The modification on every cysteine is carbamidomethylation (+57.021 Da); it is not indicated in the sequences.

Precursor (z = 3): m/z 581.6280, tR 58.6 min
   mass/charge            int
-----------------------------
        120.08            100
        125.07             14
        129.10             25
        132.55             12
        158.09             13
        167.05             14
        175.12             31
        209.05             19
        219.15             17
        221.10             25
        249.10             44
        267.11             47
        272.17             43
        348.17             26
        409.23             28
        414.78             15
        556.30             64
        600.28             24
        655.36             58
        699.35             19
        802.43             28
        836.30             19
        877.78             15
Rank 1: EHVSFVNQFVFHPR [near certain, 99%]
PTMs: none | Formula: C82H115N23O20 | Precursor error: -3.8 ppm | Bond coverage: 9 of 13 | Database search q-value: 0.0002 | From protein: BNR repeat protein (NITMOv2_0429, A0A0K2G7F3) | Species: Nitrospira moscoviensis
What each peak is: 120.08 = imm F | 158.09 = y1-NH3 | 175.12 = y1 | 249.10 = b2-H2O | 267.11 = b2 | 272.17 = y2 | 348.17 = b3-H2O | 409.23 = y3 | 556.30 = y4 | 600.28 = b5 | 655.36 = y5 | 699.35 = b6 | 802.43 = y6

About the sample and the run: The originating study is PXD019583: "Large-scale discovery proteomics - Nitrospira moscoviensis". Sample source (organism): Nitrospira moscoviensis. Conditions of this sample: run type: fraction series; strain: M-1; genome: NZ_CP011801.1; material: cells; medium: NOB mineral salts medium with nitrite; setting: membrane bioreactor, steady state; extract: soluble protein fraction, high pH reversed-phase fractionated; fraction: high pH fraction 7. Proteolysis was carried out with trypsin. The data come from Q Exactive.